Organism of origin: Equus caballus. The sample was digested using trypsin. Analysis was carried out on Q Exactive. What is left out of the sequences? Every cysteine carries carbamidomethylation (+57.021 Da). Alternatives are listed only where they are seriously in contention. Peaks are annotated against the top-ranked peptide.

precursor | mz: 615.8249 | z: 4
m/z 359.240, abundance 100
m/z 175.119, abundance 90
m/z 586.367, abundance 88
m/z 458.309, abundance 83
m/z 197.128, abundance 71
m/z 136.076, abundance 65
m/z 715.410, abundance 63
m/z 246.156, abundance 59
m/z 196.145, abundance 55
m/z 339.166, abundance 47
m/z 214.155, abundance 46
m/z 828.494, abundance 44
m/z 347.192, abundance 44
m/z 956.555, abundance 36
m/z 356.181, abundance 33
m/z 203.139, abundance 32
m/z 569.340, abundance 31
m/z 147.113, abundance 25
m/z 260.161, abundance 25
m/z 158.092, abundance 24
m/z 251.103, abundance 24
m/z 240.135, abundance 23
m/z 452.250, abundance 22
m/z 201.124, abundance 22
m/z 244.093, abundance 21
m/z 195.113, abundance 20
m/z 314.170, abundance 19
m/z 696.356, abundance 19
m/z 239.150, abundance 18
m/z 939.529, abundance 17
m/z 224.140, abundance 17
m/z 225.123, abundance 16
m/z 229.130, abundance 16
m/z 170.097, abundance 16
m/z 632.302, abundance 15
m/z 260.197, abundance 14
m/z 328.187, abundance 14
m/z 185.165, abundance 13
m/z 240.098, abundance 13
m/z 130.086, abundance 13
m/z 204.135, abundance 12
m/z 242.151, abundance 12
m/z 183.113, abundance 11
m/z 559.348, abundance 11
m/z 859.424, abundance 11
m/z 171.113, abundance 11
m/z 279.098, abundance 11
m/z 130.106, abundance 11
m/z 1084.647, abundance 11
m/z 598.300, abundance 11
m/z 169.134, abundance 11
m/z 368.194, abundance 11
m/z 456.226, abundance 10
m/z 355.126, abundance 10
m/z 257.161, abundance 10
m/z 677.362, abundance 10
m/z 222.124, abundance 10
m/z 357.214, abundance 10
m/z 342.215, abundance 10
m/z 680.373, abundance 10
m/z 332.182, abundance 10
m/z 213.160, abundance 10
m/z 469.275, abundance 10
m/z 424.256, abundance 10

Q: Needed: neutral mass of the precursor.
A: The calculation (m/z − 1.00728) × 4 returns 2459.270 Da.

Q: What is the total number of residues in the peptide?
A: A total of 20 residues.

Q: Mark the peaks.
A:
y1 +R	175.119
y2 +A	246.156
y3 +I	359.240
y4 +V	458.309
y5 +Q	586.367
y6 +E	715.410
y7 +L	828.494
y8 +Q	956.555
y9 +K	1084.647
b2 +QI	242.151
y1-NH3	158.092
y2-NH3	229.130
y3-NH3	342.215
y5-NH3	569.340
y8-NH3	939.529
b2-H2O	224.140
b2-NH3	225.123
b3-H2O	339.166
b4-H2O	452.250
b6-NH3	696.356
b7-NH3	859.424
a2	214.155
int. VI-CO	185.165
int. VI	213.160
int. DQ	244.093
int. DY-CO	251.103
int. QK	257.161
int. DY	279.098
int. DLK	357.214
imm. Y	136.076

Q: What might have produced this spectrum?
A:
1) QIDLKDYEDQQKQLEQVIAR: very strong, 99%

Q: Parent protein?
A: Fibrinogen A-alpha chain (O97641), residues 21 to 40; number of other genes with the same peptide: 1.

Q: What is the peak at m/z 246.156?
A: That's y2 at m/z 246.156, in other words the last 2 residues (AR), charge 1+.

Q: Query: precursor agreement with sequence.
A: Calculated m/z 615.8237 implies an error of +2.0 ppm.